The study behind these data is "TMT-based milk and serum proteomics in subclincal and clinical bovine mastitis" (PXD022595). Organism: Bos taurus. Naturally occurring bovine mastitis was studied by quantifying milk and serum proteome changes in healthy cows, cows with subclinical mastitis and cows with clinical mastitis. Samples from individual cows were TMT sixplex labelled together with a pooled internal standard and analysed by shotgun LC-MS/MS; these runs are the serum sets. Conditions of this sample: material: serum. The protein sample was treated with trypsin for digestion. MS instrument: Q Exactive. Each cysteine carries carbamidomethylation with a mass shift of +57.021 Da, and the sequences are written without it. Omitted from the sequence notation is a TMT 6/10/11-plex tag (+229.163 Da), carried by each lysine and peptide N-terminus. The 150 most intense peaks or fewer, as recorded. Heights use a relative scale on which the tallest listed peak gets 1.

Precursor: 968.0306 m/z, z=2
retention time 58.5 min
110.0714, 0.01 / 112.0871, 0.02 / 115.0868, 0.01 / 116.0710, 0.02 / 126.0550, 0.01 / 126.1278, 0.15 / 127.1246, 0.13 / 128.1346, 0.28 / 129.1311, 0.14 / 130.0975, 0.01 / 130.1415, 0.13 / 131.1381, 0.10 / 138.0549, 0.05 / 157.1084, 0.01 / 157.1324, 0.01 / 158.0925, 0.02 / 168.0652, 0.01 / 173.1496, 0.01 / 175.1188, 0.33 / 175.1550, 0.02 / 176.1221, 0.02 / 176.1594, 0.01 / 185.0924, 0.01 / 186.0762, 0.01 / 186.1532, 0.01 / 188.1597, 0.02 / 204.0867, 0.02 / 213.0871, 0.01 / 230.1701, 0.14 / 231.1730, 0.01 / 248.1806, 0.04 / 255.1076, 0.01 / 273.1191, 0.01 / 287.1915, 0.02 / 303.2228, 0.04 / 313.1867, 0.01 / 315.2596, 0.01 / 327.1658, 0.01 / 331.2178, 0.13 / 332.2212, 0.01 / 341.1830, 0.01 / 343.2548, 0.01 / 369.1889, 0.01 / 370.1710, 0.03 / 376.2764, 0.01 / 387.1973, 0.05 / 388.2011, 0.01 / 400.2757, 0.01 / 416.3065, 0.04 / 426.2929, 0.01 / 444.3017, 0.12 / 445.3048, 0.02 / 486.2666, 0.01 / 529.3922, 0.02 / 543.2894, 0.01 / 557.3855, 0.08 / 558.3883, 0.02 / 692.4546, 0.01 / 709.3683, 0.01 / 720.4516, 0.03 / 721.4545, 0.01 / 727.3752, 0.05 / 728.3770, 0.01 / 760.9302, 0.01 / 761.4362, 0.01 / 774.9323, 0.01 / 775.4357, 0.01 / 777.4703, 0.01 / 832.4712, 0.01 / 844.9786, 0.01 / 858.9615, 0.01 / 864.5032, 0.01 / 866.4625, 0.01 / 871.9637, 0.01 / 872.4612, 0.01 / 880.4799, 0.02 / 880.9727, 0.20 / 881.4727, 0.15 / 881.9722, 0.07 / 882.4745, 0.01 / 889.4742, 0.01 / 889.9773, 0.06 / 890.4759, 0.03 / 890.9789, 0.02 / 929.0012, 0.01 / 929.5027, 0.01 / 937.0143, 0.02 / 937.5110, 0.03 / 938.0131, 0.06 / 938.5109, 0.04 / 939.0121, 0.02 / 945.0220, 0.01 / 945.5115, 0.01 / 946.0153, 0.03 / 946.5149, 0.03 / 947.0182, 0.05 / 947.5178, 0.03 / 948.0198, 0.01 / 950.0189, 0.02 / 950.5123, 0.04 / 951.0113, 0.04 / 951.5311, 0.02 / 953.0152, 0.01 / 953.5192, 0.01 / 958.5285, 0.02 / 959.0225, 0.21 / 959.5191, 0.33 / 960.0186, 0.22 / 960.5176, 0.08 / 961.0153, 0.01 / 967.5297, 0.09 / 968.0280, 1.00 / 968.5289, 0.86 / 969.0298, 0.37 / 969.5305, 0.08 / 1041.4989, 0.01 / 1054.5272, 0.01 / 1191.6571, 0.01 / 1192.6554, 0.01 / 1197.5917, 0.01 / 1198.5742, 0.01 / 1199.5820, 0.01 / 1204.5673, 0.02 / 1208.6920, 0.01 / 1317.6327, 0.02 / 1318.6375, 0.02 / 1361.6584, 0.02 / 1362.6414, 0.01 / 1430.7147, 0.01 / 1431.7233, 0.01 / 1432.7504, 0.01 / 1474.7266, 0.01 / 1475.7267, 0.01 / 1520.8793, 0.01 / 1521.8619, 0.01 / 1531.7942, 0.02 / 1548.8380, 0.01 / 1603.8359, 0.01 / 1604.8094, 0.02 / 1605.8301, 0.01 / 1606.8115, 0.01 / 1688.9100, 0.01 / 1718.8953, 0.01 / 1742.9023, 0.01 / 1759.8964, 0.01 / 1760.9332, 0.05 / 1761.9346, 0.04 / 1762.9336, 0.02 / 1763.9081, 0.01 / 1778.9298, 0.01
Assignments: y_1 175.1188; y_3 387.1973; y_4 486.2666; y_5 543.2894; y_7 727.3752; b_1 331.2178; b_2 444.3017; b_3 557.3855; b_4 720.4516; b_5 777.4703; b_6 864.5032; b_9 1208.6920; b_13++ 774.9323; b_15 1760.9332; b_15++ 880.9727; y_1-H2O 157.1084; y_1-NH3 158.0925; y_2-NH3 273.1191; y_3-H2O 369.1889; y_3-NH3 370.1710; y_7-H2O 709.3683; y_10-NH3 1054.5272; y_12-H2O 1197.5917; y_12-NH3 1198.5742; y_14-NH3 1474.7266; b_2-H2O 426.2929; b_9-NH3 1191.6571; b_12-NH3 1432.7504; b_15-H2O++ 871.9637; a_1 303.2228; a_2 416.3065; a_3 529.3922; a_4 692.4546; parent-H2O++ 959.0225; parent-NH3++ 959.5191; parent++ 968.0280; int. PS 185.0924; int. PD 213.0871; int. PSGV 341.1830; imm R-NH3 112.0871; tag ion 230.1701; reporter ion 126.1278; reporter ion 127.1246; reporter ion 128.1346; reporter ion 129.1311; reporter ion 130.1415; reporter ion 131.1381; y_1 isotope 176.1221; tag ion isotope 231.1730; b_1 isotope 332.2212; y_3 isotope 388.2011; b_2 isotope 445.3048; b_3 isotope 558.3883; b_4 isotope 721.4545; y_7 isotope 728.3770; b_13++ isotope 775.4357; b_15-H2O++ isotope 872.4612; b_15++ isotope 881.4727; b_15++ 2nd isotope 881.9722; b_15++ 3rd isotope 882.4745; parent-NH3++ isotope 960.0186; parent-NH3++ 2nd isotope 960.5176; parent-NH3++ 3rd isotope 961.0153; parent++ isotope 968.5289; parent++ 2nd isotope 969.0298; parent++ 3rd isotope 969.5305; b_9-NH3 isotope 1192.6554; y_12-NH3 isotope 1199.5820; y_14-NH3 isotope 1475.7267; b_15 isotope 1761.9346; b_15 2nd isotope 1762.9336
Peptide candidates: {"TIIYGSTSRPSGVPDR": "99%"}
Modified residues: only the fixed ones
Precursor error: +2.2 ppm
Intensity explained: 81%
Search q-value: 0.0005
Organism: Bos taurus